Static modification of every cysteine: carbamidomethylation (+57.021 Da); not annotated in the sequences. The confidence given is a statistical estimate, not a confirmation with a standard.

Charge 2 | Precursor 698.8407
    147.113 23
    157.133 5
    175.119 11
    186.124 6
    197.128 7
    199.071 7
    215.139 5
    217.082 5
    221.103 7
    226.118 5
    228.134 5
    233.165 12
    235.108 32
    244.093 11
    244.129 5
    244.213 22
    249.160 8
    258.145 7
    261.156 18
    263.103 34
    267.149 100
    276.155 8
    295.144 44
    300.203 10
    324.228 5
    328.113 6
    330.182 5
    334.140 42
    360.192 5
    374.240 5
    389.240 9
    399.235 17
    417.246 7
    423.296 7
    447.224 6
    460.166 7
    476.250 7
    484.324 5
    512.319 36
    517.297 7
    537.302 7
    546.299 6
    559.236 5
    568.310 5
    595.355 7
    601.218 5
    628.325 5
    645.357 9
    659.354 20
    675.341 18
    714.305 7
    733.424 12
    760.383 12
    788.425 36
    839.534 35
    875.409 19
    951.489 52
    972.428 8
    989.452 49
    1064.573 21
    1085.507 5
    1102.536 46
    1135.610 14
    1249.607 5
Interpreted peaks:
147.11,y1
258.15,y2-H2O
267.15,a2
276.16,y2
295.14,b2
389.24,y3
517.30,y4
628.33,y5-NH3
645.36,y5
760.38,y6
875.41,y7
972.43,y8-NH3
989.45,y8
1085.51,y9-NH3
1102.54,y9
1249.61,y10
Suggested sequence: FFLNDDQQLEK, probability 0.99
Mods: none; Elemental formula: C63H93N15O21; Precursor mass error: -0.1 ppm; Residues whose order the peaks leave open: none
Another precursor seems to contribute: DTENVPIIVVGNK/2 at m/z 699.38, with b2 217.08, y2 261.16, y4 417.25, b4 460.17, b5 559.24, y8 839.53

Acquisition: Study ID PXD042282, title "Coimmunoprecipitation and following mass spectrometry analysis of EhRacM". Sample origin: Entamoeba histolytica HM-1:IMSS. Sample conditions: strain: HM-1:IMSS; material: trophozoites; genotype: empty vector (pEhEx-HA mock); treatment: DSP crosslinking; medium: BIS medium; extract: anti-HA co-immunoprecipitation eluate. Digestion enzyme: trypsin. The instrument used was Orbitrap Fusion Lumos.